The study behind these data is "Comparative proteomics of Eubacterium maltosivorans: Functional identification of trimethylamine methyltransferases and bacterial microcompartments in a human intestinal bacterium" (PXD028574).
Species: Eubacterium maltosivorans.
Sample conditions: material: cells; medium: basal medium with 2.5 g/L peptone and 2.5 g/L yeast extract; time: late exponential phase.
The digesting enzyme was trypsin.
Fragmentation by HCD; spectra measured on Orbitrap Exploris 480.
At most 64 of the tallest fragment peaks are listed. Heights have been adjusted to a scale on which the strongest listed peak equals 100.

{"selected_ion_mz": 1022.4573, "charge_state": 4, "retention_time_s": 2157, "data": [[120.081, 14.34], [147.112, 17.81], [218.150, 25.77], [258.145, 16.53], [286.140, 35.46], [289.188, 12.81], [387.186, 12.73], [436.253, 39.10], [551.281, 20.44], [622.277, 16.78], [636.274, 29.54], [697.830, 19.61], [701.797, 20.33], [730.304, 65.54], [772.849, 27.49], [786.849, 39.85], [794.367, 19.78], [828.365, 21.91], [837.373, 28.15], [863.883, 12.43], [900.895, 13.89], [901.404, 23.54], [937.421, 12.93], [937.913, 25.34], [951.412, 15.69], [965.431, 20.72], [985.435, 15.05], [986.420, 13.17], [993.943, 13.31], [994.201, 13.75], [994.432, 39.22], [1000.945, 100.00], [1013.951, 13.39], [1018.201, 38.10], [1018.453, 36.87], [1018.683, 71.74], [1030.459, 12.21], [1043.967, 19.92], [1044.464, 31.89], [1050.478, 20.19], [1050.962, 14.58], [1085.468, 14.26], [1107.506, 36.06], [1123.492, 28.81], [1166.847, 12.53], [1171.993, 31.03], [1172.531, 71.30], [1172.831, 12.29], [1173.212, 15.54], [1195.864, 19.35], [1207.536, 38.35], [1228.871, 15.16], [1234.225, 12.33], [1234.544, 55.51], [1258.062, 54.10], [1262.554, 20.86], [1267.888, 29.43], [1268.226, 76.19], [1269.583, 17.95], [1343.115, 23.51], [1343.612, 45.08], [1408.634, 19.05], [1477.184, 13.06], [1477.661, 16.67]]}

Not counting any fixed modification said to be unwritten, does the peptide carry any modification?
No.

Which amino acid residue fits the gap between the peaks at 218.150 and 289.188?
The residue matching the gap of 71.038 is alanine (A), residue mass 71.037.

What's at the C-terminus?
Lysine (K).

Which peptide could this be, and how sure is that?
  DGLTDAFNHYHMGITAENVAEQYDVTREDQDDFAAK - 99%

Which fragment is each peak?
y1 = 147.112, y2 = 218.150, y3 = 289.188, y4 = 436.253, y5 = 551.281, y7 = 794.367, y12^2 = 697.830, y15^2 = 900.895, y16^2 = 965.431, y17^2 = 1000.945, y18^2 = 1050.478, y19^2 = 1107.506, y21^2 = 1207.536, y22^2 = 1258.062, y24^2 = 1343.115, y25^2 = 1408.634, y31^3 = 1195.864, y32^3 = 1234.225, y33^3 = 1267.888, b3 = 286.140, b4 = 387.186, b11^2 = 636.274, b12^2 = 701.797, b13^2 = 730.304, b14^2 = 786.849, b15^2 = 837.373, b17^2 = 937.421, b18^2 = 994.432, b19^2 = 1043.967, b15-18^2 = 828.365, b16-18^2 = 863.883, b18-18^2 = 985.435, a3 = 258.145, precursor-17^4 = 1018.201, Imm-F = 120.081, y15^2 13C = 901.404, precursor-17^4 13C = 1018.453, b19^2 13C = 1044.464, y33^3 13C = 1268.226, y24^2 13C = 1343.612

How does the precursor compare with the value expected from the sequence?
The theoretical value, m/z 1022.4566, yields a relative error of +0.7 ppm.